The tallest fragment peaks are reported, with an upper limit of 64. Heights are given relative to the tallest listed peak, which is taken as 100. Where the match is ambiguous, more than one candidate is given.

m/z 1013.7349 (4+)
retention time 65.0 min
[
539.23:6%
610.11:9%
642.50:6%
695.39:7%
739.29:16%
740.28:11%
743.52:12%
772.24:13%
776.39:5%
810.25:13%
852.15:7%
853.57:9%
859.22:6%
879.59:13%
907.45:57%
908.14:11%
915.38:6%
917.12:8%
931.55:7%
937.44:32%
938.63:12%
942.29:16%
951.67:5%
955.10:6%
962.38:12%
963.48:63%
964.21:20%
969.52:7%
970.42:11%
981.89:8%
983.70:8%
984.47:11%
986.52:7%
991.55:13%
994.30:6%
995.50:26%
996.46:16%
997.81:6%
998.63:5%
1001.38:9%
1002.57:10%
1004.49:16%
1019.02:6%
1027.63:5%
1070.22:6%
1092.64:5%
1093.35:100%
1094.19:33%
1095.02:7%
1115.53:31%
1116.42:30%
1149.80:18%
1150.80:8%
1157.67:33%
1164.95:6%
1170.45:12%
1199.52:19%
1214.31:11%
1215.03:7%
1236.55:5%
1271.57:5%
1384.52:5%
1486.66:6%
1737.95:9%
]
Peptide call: STPVASPSSSQQFTAFNPYQPAPNEPYMSPAQLAHFR via the M+1 peak
Estimated probability: 0.30
Could also be: STPVASPSSSQQFTAFN[Deamidated]PYQPAPNEPYMSPAQLAHFR (confidence 0.10); STPVASPSSSQQFTAFNPYQ[Deamidated]PAPNEPYMSPAQLAHFR (confidence 0.05); STPVASPSSSQQ[Deamidated]FTAFNPYQPAPNEPYMSPAQLAHFR (confidence 0.05)
Fragment assignments (best match): 772.24 (y20+++) | 810.25 (y21+++) | 859.22 (y22+++) | 879.59 (y15++) | 963.48 (y17++) | 1027.63 (y18++) | 1157.67 (y10 or y20++) | 1170.45 (y31+++) | 1199.52 (y32+++) | 1737.95 (b17)

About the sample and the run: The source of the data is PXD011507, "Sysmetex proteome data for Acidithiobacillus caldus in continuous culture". Species sampled: Acidithiobacillus caldus. Reference proteome of the acidophilic sulfur-oxidising bacterium Acidithiobacillus caldus grown axenically in continuous culture, part of a biomining project studying planktonic and biofilm cells of single and mixed acidophile cultures on chalcopyrite. Sample conditions: strain: DSM 8584; genome: GCF_000175575.2; setting: axenic continuous culture, 38 °C; medium: Mackintosh basal salt medium with 5 mM potassium tetrathionate, pH 2.0. Digested with trypsin. Instrument: LTQ Orbitrap Elite (fragmentation by CID). Expect fragment mass errors of up to 0.5 m/z.